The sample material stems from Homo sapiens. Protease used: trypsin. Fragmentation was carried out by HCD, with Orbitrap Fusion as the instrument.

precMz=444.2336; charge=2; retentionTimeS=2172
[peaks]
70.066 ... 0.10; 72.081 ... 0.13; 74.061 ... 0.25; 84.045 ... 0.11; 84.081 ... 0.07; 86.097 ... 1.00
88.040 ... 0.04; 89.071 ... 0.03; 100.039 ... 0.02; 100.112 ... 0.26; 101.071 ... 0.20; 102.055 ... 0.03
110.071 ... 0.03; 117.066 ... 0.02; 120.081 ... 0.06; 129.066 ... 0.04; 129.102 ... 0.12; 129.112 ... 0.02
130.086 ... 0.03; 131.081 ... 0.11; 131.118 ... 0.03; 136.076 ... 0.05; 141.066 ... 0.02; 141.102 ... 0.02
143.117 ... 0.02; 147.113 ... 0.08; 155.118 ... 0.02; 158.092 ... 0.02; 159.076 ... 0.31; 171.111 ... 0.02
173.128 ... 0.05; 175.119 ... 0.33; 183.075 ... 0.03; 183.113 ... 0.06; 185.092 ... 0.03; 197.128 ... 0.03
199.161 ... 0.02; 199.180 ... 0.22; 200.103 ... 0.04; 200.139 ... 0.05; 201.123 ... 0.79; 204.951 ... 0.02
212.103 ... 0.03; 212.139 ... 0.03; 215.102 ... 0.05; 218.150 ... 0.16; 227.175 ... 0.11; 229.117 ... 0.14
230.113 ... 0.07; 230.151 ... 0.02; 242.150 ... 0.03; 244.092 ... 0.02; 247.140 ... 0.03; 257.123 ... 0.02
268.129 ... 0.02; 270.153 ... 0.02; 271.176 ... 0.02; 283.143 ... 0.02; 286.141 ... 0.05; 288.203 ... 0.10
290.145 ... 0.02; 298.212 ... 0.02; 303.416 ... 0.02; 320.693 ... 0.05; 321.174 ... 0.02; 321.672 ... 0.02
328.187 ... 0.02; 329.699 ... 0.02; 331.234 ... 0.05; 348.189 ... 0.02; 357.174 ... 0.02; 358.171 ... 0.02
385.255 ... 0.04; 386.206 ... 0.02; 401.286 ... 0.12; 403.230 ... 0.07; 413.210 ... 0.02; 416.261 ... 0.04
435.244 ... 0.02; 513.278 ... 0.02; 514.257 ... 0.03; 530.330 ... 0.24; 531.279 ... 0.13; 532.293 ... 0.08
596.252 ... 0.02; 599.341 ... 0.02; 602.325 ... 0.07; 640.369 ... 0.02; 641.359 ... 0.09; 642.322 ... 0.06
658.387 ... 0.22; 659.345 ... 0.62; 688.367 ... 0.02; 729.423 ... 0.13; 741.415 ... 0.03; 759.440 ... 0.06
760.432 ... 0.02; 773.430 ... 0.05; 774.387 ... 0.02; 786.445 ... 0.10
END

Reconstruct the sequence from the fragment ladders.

The precursor, m/z 444.2336 with charge state 2+, has neutral mass 886.453 Da.

The y series goes from the C-terminus, and its starting value is water plus a proton (19.018):
y1 175.119: +156.101 = R
y2 290.145: +115.026 = D
y3 403.230: +113.085 = L/I
y4 531.279: +128.049 = Q
y5 602.325: +71.046 = A
y6 659.345: +57.020 = G
Whole peptide (MH+) minus the last y ion: 228.11 = a gap that fits D + L/I, or E + V (order open)

b series, N-terminal end first, starting from the mass of a proton (1.007):
b2 229.117: +228.110 = a gap that fits D + L/I, or E + V, or M + P (order open)
b3 286.141: +57.024 = G
b4 357.174: +71.033 = A

The steps fix <gap 228.110>GAQLDR, where a mass stands for residues that they leave open. L = Leu or Ile.

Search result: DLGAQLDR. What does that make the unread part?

- DL: calculated 228.111, observed 228.110
Peptide mass: 886.451 Da (calculated).

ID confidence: high
Peaks accounted for:
immonium Q-NH3: 84.045
immonium L/I: 86.097
a1: 88.040
immonium Q: 101.071
internal GA: 129.066
immonium R: 129.112
internal LG-CO: 143.117
y1-NH3: 158.092
internal LG: 171.111
y1: 175.119
internal AQ: 200.103
a2: 201.123
b2: 229.117
internal QL: 242.150
internal GAQ: 257.123
b3-H2O: 268.129
b3: 286.141
y2: 290.145
y6-H2O++: 321.174
b4: 357.174
y3-NH3: 386.206
y3: 403.230
y4-H2O: 513.278
y4-NH3: 514.257
y4: 531.279
y5: 602.325
y6-NH3: 642.322
y6: 659.345
Apparently also in the isolation window: TGAQELLR, charge 2, m/z 444.25; its peaks: b2 159.076, b3 230.113, y2 288.203, b4 358.171, y3 401.286, y4 530.330, y5 658.387, y6 729.423, y7 786.445